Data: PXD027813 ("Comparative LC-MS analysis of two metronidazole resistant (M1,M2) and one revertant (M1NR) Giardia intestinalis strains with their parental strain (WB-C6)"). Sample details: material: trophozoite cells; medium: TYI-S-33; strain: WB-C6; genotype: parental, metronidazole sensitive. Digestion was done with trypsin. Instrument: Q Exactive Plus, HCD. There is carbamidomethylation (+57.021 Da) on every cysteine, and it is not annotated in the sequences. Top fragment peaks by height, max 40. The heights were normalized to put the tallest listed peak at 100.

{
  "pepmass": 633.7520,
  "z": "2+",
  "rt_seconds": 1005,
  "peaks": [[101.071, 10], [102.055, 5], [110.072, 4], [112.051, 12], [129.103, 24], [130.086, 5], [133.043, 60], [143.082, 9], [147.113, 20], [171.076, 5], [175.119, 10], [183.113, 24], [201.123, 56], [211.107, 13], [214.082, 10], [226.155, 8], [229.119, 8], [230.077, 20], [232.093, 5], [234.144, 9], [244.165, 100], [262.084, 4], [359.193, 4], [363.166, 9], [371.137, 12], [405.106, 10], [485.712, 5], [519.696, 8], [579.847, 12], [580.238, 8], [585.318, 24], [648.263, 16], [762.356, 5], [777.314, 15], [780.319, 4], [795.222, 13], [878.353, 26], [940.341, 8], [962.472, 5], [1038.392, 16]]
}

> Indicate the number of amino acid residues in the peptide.
10 residues in total.

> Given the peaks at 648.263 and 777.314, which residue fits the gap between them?
The spacing comes out at 129.051. That corresponds to glutamate (E), residue mass 129.043.

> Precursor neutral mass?
1265.489 Da, i.e. (m/z − 1.00728) × 2.

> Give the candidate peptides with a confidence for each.
EVCTECEDPK - 99%

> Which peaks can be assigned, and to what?
102.06 a1, 129.10 y1-H2O, 130.09 y1-NH3, 133.04 immonium C(cam), 147.11 y1, 201.12 a2, 211.11 b2-H2O, 226.16 y2-H2O, 229.12 b2, 244.17 y2, 262.08 int CT, 359.19 y3, 371.14 b3-H2O, 405.11 int CED, 519.70 y8²⁺, 648.26 y5, 777.31 y6, 878.35 y7, 1038.39 y8